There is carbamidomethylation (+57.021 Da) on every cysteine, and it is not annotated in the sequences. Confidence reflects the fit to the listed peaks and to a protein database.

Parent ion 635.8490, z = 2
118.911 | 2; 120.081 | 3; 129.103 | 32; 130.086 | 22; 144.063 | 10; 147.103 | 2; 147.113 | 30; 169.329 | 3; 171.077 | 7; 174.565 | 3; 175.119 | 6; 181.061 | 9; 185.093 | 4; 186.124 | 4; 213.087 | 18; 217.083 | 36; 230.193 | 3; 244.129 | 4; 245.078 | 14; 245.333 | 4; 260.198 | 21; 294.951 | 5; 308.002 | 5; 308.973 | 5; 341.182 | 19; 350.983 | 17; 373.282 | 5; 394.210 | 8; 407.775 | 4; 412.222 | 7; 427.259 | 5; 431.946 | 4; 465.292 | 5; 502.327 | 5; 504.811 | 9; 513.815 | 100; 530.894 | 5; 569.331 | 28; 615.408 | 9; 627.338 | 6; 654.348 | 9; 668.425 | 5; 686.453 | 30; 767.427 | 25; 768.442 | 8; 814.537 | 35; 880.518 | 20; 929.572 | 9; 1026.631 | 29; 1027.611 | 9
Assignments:
  129.103 y1-H2O
  130.086 y1-NH3
  147.113 y1
  185.093 int. PD-CO
  213.087 int. PD
  217.083 a2
  244.129 int. DK
  245.078 b2
  260.198 y2
  341.182 int. PDK
  373.282 y3
  407.775 y7(2+)
  412.222 int. PDKA
  427.259 int. AIEL
  465.292 y8(2+)
  502.327 y4
  504.811 y9-H2O(2+)
  513.815 y9(2+)
  569.331 y10-H2O(2+)
  615.408 y5
  627.338 prec-NH3(2+)
  654.348 int. PDKAIE
  686.453 y6
  814.537 y7
  929.572 y8
  1026.631 y9
Candidate peptides:
1) DEPDKAIELLK [near certain]
Modifications: none | Mass error: +1.4 ppm | Intensity explained: 74% | From protein: Interferon-induced protein with tetratricopeptide repeats 2 (IFIT2, P09913) | Location: 261-271 | Organism: Homo sapiens | Neutral mass: 1269.683 Da

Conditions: Sample from Homo sapiens. The digestion used trypsin. Peptide fragmentation: HCD.